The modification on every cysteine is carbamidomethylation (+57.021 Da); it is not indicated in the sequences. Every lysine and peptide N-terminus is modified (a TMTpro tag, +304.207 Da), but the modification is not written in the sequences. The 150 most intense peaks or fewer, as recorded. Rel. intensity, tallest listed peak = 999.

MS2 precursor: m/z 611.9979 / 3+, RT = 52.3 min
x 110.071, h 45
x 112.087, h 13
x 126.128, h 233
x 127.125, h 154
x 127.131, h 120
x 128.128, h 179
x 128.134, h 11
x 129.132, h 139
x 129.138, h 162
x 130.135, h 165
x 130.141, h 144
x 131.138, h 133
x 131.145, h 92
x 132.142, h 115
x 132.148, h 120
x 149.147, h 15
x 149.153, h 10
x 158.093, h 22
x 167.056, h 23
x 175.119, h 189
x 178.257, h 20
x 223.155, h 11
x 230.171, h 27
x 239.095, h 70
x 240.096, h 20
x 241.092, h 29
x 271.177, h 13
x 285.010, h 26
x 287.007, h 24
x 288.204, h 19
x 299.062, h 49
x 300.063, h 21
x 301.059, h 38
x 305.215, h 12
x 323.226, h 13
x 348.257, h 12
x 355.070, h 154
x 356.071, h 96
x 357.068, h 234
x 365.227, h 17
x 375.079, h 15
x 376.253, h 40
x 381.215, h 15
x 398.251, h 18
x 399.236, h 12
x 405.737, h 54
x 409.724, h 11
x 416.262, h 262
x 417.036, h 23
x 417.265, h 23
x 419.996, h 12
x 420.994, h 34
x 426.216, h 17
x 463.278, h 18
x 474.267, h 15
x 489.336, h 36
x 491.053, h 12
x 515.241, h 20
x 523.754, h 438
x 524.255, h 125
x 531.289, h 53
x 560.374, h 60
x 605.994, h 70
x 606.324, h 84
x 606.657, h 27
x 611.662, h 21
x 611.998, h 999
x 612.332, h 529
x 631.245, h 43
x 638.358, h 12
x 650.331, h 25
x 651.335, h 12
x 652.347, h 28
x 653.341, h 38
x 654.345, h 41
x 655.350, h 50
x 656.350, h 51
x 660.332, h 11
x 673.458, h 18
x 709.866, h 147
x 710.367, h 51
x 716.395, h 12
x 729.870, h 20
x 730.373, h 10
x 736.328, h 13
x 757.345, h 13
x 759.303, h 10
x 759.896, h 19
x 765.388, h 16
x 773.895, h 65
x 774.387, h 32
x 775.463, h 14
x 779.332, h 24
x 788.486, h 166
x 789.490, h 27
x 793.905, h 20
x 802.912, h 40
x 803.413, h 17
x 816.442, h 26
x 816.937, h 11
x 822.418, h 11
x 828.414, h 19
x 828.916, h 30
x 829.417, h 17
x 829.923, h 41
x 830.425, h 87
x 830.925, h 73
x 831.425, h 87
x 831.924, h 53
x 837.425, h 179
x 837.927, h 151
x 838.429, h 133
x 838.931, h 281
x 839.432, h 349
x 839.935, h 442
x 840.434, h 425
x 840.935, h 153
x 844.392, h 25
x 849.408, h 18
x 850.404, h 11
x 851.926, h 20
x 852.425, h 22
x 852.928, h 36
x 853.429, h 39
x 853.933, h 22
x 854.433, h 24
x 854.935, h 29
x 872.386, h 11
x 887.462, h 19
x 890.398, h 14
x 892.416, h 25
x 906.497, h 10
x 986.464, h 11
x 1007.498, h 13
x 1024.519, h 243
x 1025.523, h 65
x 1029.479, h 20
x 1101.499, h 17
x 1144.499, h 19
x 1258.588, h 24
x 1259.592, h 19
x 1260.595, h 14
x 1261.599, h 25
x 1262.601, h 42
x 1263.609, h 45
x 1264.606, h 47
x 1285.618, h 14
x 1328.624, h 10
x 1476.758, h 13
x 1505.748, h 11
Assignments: {"175.119": "y(1)+ +R", "288.204": "y(2)+ +L", "416.262": "y(3)+ +Q", "531.289": "y(4)+ +D", "660.332": "y(5)+ +E", "887.462": "y(7)+ +LN", "1024.519": "y(8)+ +H", "729.870": "y(12)++", "376.253": "b(1)+ +A", "489.336": "b(2)+ +L", "560.374": "b(3)+ +A", "673.458": "b(4)+ +I", "474.267": "b(6)++ +D[Cation:Na]H", "652.347": "b(9)++ +LNE", "709.866": "b(10)++ +D", "773.895": "b(11)++ +Q", "158.093": "y(1)-NH3+", "271.177": "y(2)-NH3+", "398.251": "y(3)-H2O+", "399.236": "y(3)-NH3+", "757.345": "y(6)-NH3+", "1007.498": "y(8)-NH3+", "1144.499": "y(9)-NH3+", "1328.624": "y(11)-NH3+", "765.388": "b(11)-NH3++", "348.257": "a(1)+", "605.994": "prec-H2O+++", "611.998": "prec+++", "110.071": "immonium H", "112.087": "immonium R-NH3", "305.215": "intact tag", "126.128": "reporter ion", "127.125": "reporter ion", "127.131": "reporter ion", "128.128": "reporter ion", "128.134": "reporter ion", "129.132": "reporter ion", "129.138": "reporter ion", "130.135": "reporter ion", "130.141": "reporter ion", "131.138": "reporter ion", "131.145": "reporter ion", "132.142": "reporter ion", "132.148": "reporter ion", "417.265": "y(3)+ 13C", "606.324": "prec-H2O+++ 13C", "606.657": "prec-H2O+++ 13C2", "612.332": "prec+++ 13C", "710.367": "b(10)++ 13C", "730.373": "y(12)++ 13C", "1025.523": "y(8)+ 13C"}
Candidates, best first:
- ALAIDHLNEDQLR + a sodium ion in place of a proton (+21.982 Da) (site open) [highly likely]
From protein: Troponin T, cardiac muscle (Tnnt2, P50752)
Protein positions: 231-243
Species: Mus musculus
Measured neutral mass: 1832.972 Da

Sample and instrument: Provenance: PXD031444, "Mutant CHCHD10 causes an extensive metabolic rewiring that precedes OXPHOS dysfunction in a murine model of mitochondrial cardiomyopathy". The sample comes from Mus musculus. The sample: material: heart. Cleavage enzyme: trypsin. Spectra were recorded on Orbitrap Fusion Lumos using HCD fragmentation.